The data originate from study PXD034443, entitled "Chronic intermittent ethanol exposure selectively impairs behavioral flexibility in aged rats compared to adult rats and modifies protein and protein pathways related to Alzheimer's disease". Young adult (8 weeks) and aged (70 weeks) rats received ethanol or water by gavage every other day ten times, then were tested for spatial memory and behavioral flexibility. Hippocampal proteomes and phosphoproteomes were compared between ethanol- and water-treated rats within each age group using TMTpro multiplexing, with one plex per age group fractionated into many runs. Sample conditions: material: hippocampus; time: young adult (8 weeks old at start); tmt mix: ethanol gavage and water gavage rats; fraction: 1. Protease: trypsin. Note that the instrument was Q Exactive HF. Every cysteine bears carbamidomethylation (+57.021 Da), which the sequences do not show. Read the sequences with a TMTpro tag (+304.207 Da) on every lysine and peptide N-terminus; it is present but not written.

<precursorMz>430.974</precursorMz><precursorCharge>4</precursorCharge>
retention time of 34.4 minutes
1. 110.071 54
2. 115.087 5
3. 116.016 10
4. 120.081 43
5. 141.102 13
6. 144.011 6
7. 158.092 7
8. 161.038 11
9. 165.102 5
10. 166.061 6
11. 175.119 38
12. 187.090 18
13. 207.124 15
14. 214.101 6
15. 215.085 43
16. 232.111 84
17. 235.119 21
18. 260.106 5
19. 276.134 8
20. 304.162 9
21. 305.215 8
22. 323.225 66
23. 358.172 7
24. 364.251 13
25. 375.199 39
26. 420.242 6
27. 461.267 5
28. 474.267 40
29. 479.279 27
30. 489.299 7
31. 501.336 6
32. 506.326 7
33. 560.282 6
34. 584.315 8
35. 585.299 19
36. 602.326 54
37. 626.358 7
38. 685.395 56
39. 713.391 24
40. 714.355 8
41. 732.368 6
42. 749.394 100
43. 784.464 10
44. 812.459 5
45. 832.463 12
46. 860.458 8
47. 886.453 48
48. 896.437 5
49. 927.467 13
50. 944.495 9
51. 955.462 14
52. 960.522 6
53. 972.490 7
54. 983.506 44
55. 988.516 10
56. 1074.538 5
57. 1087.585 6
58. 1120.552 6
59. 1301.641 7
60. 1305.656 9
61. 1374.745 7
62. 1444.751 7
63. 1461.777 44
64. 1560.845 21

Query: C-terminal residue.
Arginine, written R.

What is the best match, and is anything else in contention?
CVSSPHFQVAER, confident, 99%

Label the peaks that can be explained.
110.071 → immonium H
120.081 → immonium F
158.092 → y1-NH3
175.119 → y1
207.124 → int(PH-CO)
235.119 → int(PH)
276.134 → int(FQ)
304.162 → y2
305.215 → whole tag
358.172 → y3-NH3
375.199 → y3
474.267 → y4
560.282 → b7(2+)
584.315 → y5-H2O
585.299 → y5-NH3
602.326 → y5
732.368 → y6-NH3
749.394 → y6
886.453 → y7
944.495 → a6
972.490 → b6
983.506 → y8

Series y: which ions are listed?
y1, y2, y3, y4, y5, y6, y7 and y8.

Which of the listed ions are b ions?
b6 and b7.

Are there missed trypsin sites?
Zero missed sites.

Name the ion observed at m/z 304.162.
The m/z 304.162 peak is y2, meaning the last 2 residues (ER), charge 1+.